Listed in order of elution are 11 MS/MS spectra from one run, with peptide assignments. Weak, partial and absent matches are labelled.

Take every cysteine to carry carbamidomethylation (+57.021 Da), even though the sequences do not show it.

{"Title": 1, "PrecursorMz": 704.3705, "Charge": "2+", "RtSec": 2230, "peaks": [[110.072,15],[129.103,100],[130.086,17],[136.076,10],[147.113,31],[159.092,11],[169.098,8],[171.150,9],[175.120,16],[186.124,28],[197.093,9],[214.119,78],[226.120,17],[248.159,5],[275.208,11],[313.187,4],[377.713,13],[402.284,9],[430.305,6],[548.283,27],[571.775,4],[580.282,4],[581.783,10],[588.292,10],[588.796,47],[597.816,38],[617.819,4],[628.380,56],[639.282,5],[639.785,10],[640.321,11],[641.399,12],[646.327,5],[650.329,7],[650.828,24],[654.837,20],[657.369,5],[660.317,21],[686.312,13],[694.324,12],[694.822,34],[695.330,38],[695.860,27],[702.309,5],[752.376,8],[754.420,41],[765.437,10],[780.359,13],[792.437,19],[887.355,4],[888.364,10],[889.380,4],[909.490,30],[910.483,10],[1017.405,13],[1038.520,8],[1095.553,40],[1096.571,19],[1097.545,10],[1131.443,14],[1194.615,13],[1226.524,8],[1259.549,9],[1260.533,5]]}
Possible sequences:
1. VNVGEGSHPERVK - 0.99
Theoretical neutral mass: 1406.7266 Da | Intensity explained: 51%
Annotated peaks: {"110.072": "Imm-H", "129.103": "y1-H2O", "130.086": "y1-NH3", "147.113": "y1", "186.124": "a2", "197.093": "b2-NH3", "214.119": "b2", "313.187": "b3", "402.284": "y3", "548.283": "y10++", "581.783": "b11++", "597.816": "y11++", "628.380": "y5", "646.327": "y12-NH3++", "654.837": "y12++", "695.860": "precursor-NH3++", "765.437": "y6", "780.359": "b8", "909.490": "y8", "1095.553": "y10", "1194.615": "y11"}

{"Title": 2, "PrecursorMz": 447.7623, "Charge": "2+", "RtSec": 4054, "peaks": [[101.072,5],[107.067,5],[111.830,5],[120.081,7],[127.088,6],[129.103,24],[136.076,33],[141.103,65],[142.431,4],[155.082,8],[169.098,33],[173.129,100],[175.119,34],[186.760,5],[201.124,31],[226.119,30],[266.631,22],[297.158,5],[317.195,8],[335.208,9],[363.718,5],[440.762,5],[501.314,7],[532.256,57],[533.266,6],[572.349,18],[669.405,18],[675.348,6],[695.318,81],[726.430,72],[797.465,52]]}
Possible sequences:
1. PAGPAALAAR - 0.99
Theoretical neutral mass: 893.5083 Da | Intensity explained: 48%
Annotated peaks: {"127.088": "GP-CO internal", "141.103": "a2", "155.082": "GP internal", "169.098": "b2", "175.119": "y1", "226.119": "b3", "297.158": "AGPA internal", "317.195": "y3", "335.208": "y7++", "363.718": "y8++", "501.314": "y5", "572.349": "y6", "669.405": "y7", "726.430": "y8", "797.465": "y9"}

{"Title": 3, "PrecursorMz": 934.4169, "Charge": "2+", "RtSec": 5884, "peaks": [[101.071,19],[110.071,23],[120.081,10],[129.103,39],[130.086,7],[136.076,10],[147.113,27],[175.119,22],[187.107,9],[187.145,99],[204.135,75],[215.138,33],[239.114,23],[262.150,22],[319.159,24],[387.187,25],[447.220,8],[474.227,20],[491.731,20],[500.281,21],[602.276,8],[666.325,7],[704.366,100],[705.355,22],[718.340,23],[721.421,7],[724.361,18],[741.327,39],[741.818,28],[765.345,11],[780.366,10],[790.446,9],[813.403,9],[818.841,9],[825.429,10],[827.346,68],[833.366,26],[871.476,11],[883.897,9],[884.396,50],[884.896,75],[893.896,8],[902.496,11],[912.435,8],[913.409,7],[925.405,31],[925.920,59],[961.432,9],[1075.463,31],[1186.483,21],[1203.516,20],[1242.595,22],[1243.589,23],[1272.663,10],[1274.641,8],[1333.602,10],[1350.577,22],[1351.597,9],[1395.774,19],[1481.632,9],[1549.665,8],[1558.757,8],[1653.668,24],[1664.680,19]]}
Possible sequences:
1. TIGDMFQNQDRN[+0.9840]QDGK - 0.80
2. TIGDMFQNQDRNQ[+0.9840]DGK - 0.15
The doubt is over which residue is modified.
Annotated peaks (first sequence): {"101.071": "Imm-Q", "120.081": "Imm-F", "129.103": "y1-H2O", "130.086": "y1-NH3", "147.113": "y1", "187.107": "y2-NH3", "187.145": "a2", "204.135": "y2", "215.138": "b2", "319.159": "y3", "387.187": "b4", "447.220": "y4", "602.276": "y10++", "718.340": "y6", "741.327": "y12++", "818.841": "y14-NH3++", "827.346": "y14++", "833.366": "y7", "883.897": "y15++", "925.405": "precursor-H2O++", "925.920": "precursor-NH3++", "961.432": "y8", "1075.463": "y9", "1203.516": "y10", "1333.602": "y11-NH3", "1350.577": "y11", "1481.632": "y12", "1549.665": "b13", "1653.668": "y14", "1664.680": "b14"}

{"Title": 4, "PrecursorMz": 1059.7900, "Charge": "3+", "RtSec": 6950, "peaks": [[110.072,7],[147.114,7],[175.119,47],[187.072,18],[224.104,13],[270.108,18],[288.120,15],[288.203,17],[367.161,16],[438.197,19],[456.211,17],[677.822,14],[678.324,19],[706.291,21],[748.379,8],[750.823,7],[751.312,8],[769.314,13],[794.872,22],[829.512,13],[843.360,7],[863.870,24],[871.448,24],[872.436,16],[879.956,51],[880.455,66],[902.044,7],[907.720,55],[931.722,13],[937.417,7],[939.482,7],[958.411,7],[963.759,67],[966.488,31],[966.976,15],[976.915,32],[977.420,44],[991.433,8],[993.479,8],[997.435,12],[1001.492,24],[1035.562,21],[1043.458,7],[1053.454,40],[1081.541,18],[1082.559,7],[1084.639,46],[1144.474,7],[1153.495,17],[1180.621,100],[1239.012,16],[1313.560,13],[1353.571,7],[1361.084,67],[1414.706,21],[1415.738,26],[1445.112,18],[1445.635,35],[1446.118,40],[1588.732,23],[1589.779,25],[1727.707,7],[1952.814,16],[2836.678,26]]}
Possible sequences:
1. EGTPAPFGDQSHPEPESWNAAQHCQQDR via the M+1 peak - 0.90
Theoretical neutral mass: 3175.3438 Da | Intensity explained: 32%
Annotated peaks: {"110.072": "Imm-H", "175.119": "y1", "187.072": "b2", "270.108": "b3-H2O", "288.120": "b3", "367.161": "b4-H2O", "438.197": "b5-H2O", "456.211": "b5", "706.291": "y5", "750.823": "y12++", "843.360": "y6", "863.870": "y14++", "976.915": "y16++", "977.420": "y16++ M+1", "997.435": "y26+++", "1053.454": "precursor-H2O+++", "1144.474": "y19-NH3++", "1239.012": "y21++", "1361.084": "y23++", "1445.112": "y25++", "1952.814": "y16"}

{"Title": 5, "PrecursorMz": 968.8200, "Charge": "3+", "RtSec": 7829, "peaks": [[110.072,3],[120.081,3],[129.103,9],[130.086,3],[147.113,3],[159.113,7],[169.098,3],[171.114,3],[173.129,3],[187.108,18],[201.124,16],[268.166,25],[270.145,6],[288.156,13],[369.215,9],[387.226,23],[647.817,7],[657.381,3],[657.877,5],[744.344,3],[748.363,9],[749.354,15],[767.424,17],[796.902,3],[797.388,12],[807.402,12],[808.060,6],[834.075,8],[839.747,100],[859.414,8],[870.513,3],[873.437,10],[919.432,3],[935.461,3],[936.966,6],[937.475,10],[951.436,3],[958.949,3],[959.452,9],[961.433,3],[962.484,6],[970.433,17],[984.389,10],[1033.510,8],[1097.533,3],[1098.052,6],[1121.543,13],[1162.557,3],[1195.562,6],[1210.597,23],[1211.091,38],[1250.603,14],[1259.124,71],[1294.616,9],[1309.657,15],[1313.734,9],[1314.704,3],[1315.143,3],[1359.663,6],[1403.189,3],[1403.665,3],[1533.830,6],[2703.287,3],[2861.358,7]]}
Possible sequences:
1. VSVTPPEESQNSDTPPRPDRLPLDEK via the M+1 peak - 0.40
2. VSVTPPEESQ[+0.9840]NSDTPPRPDRLPLDEK - 0.25
3. VSVTPPEESQN[+0.9840]SDTPPRPDRLPLDEK - 0.20
Annotated peaks (first sequence): {"129.103": "y1-H2O", "130.086": "y1-NH3", "147.113": "y1", "159.113": "a2", "169.098": "b2-H2O", "187.108": "b2", "268.166": "b3-H2O", "270.145": "SVT-H2O internal", "288.156": "SVT internal", "369.215": "b4-H2O", "387.226": "b4", "767.424": "y13++", "870.513": "y7", "873.437": "y23+++", "935.461": "y25+++", "951.436": "b18-NH3++", "962.484": "precursor-H2O+++", "1097.533": "y19++", "1210.597": "y21++", "1211.091": "y21++ M+1", "1250.603": "y22-NH3++", "1259.124": "y22++", "1309.657": "y23++", "1533.830": "y13"}

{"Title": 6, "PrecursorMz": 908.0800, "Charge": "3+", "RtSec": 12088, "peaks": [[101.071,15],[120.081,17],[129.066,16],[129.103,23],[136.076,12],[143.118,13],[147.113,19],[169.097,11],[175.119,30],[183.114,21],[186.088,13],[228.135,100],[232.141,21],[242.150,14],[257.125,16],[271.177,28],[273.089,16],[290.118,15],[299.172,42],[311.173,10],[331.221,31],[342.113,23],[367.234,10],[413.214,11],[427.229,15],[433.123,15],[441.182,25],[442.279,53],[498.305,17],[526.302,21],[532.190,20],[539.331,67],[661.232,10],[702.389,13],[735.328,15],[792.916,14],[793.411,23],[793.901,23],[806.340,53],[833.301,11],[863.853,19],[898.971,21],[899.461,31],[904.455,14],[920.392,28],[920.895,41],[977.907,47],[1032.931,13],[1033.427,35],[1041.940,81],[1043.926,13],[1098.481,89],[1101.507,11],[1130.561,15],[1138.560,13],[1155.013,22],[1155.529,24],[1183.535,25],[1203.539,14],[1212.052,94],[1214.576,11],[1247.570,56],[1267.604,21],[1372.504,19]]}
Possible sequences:
1. GAVAGGLIQDLDNCSVMAVDCEDRR via the M+1 peak - 0.90
Theoretical neutral mass: 2720.2316 Da | Intensity explained: 58%
Annotated peaks: {"101.071": "a2", "129.066": "b2", "175.119": "y1", "186.088": "AGG internal", "228.135": "b3", "242.150": "IQ internal", "271.177": "a4", "299.172": "b4", "331.221": "y2", "413.214": "b6", "498.305": "a7", "526.302": "b7", "735.328": "y5", "806.340": "y13++", "863.853": "y14++", "920.392": "y15++", "920.895": "y15++ M+1", "977.907": "y16++", "1032.931": "y17-H2O++", "1033.427": "y17-NH3++", "1041.940": "y17++", "1098.481": "y18++", "1155.013": "y19++", "1183.535": "y20++", "1203.539": "y21-NH3++", "1212.052": "y21++", "1247.570": "y22++"}

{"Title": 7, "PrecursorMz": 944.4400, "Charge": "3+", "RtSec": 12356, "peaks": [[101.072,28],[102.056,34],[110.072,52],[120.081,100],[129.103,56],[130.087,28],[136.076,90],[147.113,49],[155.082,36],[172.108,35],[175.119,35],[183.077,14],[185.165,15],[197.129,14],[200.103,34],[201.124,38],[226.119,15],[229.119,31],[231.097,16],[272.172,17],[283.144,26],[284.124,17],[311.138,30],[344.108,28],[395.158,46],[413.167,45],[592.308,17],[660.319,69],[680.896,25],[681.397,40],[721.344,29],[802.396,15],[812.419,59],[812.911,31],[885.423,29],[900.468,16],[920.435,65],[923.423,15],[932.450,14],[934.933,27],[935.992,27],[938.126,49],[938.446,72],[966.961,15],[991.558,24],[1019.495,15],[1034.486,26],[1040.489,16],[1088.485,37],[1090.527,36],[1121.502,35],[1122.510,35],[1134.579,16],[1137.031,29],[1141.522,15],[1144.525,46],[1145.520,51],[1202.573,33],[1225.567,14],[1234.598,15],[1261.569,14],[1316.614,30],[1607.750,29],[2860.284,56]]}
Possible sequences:
1. QATEILN[+0.9840]EYFYSHLSNPYPSEEAK - 0.85
Theoretical neutral mass: 2830.2974 Da | Intensity explained: 54%
Annotated peaks: {"101.072": "a1", "102.056": "Imm-E", "110.072": "Imm-H", "120.081": "Imm-F", "129.103": "y1-H2O", "130.087": "y1-NH3", "136.076": "Imm-Y", "147.113": "y1", "172.108": "a2", "183.077": "b2-NH3", "200.103": "b2", "201.124": "y2-NH3", "229.119": "LN[+0.9840] internal", "231.097": "TE internal", "283.144": "b3-H2O", "284.124": "b3-NH3", "311.138": "YF internal", "413.167": "b4-NH3", "660.319": "y6", "721.344": "y13-NH3++", "920.435": "y8", "938.446": "precursor-H2O+++", "1034.486": "y9", "1088.485": "y18++", "1121.502": "y10", "1122.510": "y10 M+1", "1234.598": "y11", "1316.614": "y22++"}

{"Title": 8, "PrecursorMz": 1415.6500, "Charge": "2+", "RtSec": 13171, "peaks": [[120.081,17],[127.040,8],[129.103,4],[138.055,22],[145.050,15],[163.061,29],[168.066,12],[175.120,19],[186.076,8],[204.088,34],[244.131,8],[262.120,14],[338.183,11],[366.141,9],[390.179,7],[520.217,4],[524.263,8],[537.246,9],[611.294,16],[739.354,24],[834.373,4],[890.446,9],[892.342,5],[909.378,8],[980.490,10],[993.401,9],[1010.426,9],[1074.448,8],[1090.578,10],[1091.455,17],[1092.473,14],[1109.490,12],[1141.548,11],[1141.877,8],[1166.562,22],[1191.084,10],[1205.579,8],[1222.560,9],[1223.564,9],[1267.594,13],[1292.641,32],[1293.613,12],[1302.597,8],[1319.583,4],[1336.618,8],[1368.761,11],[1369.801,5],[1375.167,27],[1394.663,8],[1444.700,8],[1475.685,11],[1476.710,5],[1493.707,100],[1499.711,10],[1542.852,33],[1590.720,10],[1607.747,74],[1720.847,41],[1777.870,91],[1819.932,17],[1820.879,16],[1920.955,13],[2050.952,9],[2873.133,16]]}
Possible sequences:
1. GAFNFDQETVINPETGEQIQSWYR via the M+1 peak - 0.90
Theoretical neutral mass: 2828.3042 Da | Intensity explained: 48%
Annotated peaks: {"120.081": "Imm-F", "175.120": "y1", "262.120": "FN internal", "338.183": "y2", "390.179": "b4", "520.217": "b5-NH3", "524.263": "y3", "537.246": "b5", "611.294": "y4", "739.354": "y5", "892.342": "b8-NH3", "909.378": "b8", "980.490": "y7", "993.401": "b9-NH3", "1010.426": "b9", "1092.473": "b10-NH3", "1109.490": "b10", "1166.562": "y9", "1222.560": "b11", "1223.564": "b11 M+1", "1267.594": "y10", "1319.583": "b12-NH3", "1336.618": "b12", "1475.685": "y12-H2O", "1493.707": "y12", "1590.720": "y13-NH3", "1607.747": "y13", "1720.847": "y14", "1920.955": "y16"}

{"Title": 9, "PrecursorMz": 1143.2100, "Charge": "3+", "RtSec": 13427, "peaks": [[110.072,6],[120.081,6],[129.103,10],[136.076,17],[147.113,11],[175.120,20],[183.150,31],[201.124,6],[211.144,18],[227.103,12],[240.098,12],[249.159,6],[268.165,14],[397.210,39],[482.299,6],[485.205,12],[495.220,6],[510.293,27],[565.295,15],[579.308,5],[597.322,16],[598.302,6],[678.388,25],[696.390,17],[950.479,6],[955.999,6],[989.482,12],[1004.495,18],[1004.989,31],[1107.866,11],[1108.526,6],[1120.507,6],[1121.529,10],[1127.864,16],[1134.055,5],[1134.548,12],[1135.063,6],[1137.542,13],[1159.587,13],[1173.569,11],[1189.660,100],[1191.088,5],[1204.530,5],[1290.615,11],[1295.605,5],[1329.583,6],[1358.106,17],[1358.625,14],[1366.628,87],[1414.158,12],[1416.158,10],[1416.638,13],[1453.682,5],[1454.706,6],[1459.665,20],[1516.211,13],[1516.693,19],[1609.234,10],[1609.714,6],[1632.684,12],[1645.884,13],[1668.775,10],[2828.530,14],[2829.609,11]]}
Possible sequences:
1. PLGEISVPLDSSLLCTLSSESHQEAASNENDK - 0.90
Theoretical neutral mass: 3426.6097 Da | Intensity explained: 46%
Annotated peaks: {"110.072": "Imm-H", "129.103": "y1-H2O", "147.113": "y1", "183.150": "a2", "201.124": "IS internal", "211.144": "b2", "268.165": "b3", "397.210": "b4", "482.299": "a5", "510.293": "b5", "579.308": "b6-H2O", "597.322": "b6", "678.388": "b7-H2O", "696.390": "b7", "1137.542": "precursor-NH3+++", "1290.615": "b24++", "1329.583": "y12", "1358.106": "y25-NH3++", "1366.628": "y25++", "1416.158": "y26++", "1453.682": "b28-NH3++", "1459.665": "y27++", "1516.211": "y28++", "1609.234": "y30++", "1632.684": "y15"}

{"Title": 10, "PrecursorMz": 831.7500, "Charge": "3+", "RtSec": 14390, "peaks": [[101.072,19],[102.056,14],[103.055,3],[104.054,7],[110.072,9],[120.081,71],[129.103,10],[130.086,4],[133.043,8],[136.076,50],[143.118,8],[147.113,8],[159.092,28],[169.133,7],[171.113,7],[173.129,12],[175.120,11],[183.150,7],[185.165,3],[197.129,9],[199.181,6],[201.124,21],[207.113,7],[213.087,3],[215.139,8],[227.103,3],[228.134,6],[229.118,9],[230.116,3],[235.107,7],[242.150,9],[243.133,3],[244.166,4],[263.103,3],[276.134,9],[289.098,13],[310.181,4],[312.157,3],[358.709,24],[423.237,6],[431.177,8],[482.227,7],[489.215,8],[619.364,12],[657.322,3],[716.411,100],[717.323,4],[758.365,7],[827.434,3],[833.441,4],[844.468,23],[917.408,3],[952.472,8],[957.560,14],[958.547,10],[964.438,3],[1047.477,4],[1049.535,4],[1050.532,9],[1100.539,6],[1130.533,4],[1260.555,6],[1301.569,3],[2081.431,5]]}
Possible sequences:
1. LSCQPMLSLDDFQLQPPVTFR via the M+1 peak - 0.90
Theoretical neutral mass: 2491.2240 Da | Intensity explained: 60%
Annotated peaks: {"101.072": "Imm-Q", "104.054": "Imm-M", "120.081": "Imm-F", "133.043": "Imm-C(cam)", "169.133": "PV-CO internal", "173.129": "a2", "175.120": "y1", "197.129": "PV internal", "201.124": "b2", "229.118": "LD internal", "235.107": "DF-CO internal", "242.150": "QL internal", "263.103": "DF internal", "276.134": "FQ internal", "289.098": "CQ internal", "310.181": "y5++", "358.709": "y6++", "423.237": "y3", "431.177": "SLDD internal", "489.215": "b4", "619.364": "y5", "716.411": "y6", "827.434": "y7-NH3", "844.468": "y7", "957.560": "y8", "1260.555": "b11"}

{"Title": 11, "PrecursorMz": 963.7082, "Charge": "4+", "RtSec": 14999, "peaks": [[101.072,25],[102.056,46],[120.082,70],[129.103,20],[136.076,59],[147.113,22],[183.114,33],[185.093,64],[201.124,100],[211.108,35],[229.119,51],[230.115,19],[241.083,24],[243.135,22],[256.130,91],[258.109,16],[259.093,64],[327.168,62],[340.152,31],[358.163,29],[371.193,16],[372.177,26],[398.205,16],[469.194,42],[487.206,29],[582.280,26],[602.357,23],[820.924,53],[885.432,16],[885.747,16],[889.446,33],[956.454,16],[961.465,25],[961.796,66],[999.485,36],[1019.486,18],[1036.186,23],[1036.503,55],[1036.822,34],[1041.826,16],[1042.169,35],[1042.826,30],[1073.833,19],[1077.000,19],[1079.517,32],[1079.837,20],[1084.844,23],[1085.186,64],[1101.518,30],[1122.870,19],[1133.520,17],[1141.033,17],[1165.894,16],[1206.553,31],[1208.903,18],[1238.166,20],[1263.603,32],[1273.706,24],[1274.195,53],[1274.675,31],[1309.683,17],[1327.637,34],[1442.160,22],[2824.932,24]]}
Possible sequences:
1. EVEELEQLTQQLMQDMEHPQRQNVAVNELCGR - 0.90
Theoretical neutral mass: 3850.8037 Da | Intensity explained: 44%
Annotated peaks: {"101.072": "Imm-Q", "102.056": "a1", "201.124": "a2", "211.108": "b2-H2O", "229.119": "b2", "340.152": "b3-H2O", "358.163": "b3", "371.193": "LEQ internal", "372.177": "EEL internal", "469.194": "b4-H2O", "487.206": "b4", "582.280": "b5-H2O", "820.924": "y14++", "889.446": "y15++", "961.465": "y24+++", "961.796": "y24+++ M+1", "999.485": "y9-H2O", "1019.486": "y17++", "1041.826": "y26+++", "1042.169": "y26+++ M+1", "1077.000": "y18++", "1084.844": "y27+++", "1085.186": "y27+++ M+1", "1141.033": "y19++", "1206.553": "y20++", "1327.637": "b11"}

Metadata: Taxonomy: Homo sapiens. Sample conditions: material: cells; extract: HLA class I bound peptides (immunoprecipitation); fraction: SCX fraction 2. The fragmentation method was HCD.